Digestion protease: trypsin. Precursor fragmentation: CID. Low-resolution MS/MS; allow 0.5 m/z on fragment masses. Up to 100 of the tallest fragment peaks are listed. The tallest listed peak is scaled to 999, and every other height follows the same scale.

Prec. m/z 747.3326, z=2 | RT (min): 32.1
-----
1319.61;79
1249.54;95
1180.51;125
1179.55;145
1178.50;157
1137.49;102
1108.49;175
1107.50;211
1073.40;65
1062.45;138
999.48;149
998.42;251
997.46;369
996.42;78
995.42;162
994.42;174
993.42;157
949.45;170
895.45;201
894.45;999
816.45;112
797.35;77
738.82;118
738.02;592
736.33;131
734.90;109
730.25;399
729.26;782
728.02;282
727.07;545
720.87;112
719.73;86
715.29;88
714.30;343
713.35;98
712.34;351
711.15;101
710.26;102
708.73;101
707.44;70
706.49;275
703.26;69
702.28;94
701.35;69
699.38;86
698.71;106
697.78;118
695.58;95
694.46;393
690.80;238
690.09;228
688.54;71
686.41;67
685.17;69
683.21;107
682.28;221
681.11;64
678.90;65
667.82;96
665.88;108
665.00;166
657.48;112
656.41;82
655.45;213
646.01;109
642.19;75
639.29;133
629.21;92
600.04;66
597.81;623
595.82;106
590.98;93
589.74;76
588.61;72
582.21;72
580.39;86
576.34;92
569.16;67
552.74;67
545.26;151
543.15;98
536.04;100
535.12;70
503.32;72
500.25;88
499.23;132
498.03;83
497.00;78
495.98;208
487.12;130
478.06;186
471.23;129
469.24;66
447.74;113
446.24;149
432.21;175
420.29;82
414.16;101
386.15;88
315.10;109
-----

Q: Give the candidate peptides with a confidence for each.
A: (ac)-AADGGGEPDHLAGER [99%]

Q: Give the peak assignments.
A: 386.15 [a5], 414.16 [b5], 432.21 [y4], 447.74 [y8++], 471.23 [b6], 503.32 [y9-H2O++], 545.26 [y5], 582.21 [b7-H2O], 597.81 [y12++], 600.04 [b7], 655.45 [y13++], 682.28 [y6], 683.21 [y6 M+1], 690.80 [y14++], 738.02 [precursor-H2O++], 797.35 [y7], 894.45 [y8], 895.45 [y8 M+1], 949.45 [b10], 1062.45 [b11], 1137.49 [y11], 1319.61 [b14]

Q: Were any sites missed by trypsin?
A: Zero missed sites.